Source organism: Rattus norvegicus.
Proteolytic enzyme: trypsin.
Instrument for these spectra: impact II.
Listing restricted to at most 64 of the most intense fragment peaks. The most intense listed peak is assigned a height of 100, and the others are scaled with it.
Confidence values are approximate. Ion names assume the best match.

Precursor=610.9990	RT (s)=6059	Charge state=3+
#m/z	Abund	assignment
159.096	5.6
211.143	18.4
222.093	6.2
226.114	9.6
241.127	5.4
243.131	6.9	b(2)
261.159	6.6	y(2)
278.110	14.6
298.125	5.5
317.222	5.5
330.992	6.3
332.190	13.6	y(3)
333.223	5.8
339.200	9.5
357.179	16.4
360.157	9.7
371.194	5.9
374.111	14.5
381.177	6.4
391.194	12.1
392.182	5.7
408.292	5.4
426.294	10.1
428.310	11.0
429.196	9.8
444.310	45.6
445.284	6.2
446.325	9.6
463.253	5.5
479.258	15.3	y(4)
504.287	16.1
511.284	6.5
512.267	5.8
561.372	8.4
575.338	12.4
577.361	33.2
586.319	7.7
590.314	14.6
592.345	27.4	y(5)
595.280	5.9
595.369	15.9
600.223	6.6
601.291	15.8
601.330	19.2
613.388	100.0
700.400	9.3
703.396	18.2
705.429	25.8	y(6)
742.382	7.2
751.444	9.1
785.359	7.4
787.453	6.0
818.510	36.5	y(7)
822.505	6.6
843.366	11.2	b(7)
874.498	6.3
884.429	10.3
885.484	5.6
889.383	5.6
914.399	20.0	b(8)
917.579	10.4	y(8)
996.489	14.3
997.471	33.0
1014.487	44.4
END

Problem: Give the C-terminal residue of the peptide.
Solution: Lysine, i.e. K.

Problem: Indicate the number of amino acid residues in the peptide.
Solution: The peptide is 16 residues long.

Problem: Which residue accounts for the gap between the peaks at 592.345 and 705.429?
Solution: The match is leucine or isoleucine (L/I): gap 113.084, residue mass 113.084.

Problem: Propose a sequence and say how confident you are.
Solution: LEDELQDAVLLLFANK (prob. 99%)

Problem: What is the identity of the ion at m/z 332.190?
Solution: That peak, m/z 332.190, is y(3): the last 3 residues (ANK), charge 1+.

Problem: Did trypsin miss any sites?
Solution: It has none.

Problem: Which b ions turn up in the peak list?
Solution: b2, b7 and b8.

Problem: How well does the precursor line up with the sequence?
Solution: That is an error of -1.3 ppm, since the calculated m/z is 610.9998.